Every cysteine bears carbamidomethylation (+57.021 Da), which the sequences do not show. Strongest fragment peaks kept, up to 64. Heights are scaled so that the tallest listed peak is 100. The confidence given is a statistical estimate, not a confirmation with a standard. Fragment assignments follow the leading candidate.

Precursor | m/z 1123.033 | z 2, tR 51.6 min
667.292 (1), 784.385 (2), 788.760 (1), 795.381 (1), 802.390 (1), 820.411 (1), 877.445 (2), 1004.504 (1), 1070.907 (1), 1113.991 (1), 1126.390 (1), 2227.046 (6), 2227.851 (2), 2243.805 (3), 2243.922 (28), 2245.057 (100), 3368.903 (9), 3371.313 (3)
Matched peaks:
y9+ 1004.504
b9+ 802.390
b9-H2O+ 784.385
p+ 2245.057
First choice: GTGEVTGTVYFEQQNETSAVK [weak]

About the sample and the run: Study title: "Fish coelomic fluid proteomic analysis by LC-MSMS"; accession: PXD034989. Enzymatic digestion was performed using trypsin. The instrument in this experiment was timsTOF Pro.